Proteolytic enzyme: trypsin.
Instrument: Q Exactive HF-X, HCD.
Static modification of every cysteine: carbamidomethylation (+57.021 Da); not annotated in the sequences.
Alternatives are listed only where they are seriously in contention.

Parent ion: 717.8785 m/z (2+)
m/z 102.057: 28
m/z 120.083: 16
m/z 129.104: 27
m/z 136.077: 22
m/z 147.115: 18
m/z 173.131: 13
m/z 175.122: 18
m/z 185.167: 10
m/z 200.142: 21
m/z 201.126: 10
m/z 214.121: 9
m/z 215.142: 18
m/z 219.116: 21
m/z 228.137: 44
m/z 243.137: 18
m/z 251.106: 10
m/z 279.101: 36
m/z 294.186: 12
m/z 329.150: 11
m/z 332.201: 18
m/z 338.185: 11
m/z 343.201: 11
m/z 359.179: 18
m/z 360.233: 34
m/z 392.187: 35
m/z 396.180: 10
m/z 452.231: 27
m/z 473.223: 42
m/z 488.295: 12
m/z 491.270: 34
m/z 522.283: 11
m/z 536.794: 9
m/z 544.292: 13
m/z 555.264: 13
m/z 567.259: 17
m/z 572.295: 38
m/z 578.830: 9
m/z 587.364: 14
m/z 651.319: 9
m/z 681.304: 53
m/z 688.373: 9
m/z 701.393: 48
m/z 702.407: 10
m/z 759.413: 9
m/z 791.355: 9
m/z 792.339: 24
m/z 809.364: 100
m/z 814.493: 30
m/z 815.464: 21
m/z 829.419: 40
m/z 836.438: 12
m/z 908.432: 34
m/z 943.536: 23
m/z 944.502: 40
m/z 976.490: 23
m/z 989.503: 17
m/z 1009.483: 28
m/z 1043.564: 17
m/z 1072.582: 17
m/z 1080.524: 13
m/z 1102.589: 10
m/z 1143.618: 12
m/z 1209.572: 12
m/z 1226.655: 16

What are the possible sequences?
YDLVEGDHIVFK
Chance of being right: 0.99

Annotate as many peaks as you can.
102.057 -> immonium E, 120.083 -> immonium F, 129.104 -> y1-H2O, 136.077 -> immonium Y, 147.115 -> y1, 251.106 -> a2, 279.101 -> b2, 294.186 -> y2, 392.187 -> b3, 522.283 -> y9^2, 578.830 -> y10^2, 944.502 -> y8, 1043.564 -> y9
Likely co-fragmented peptide: KPYVVNIEEATVQNDNYR, charge 3, m/z 718.04; its peaks: 175.122 -> y1, 338.185 -> y2, 452.231 -> y3, 488.295 -> b4, 567.259 -> y4, 587.364 -> b5, 681.304 -> y5, 809.364 -> y6, 814.493 -> b7, 908.432 -> y7, 943.536 -> b8, 1009.483 -> y8, 1072.582 -> b9, 1080.524 -> y9, 1143.618 -> b10, 1209.572 -> y10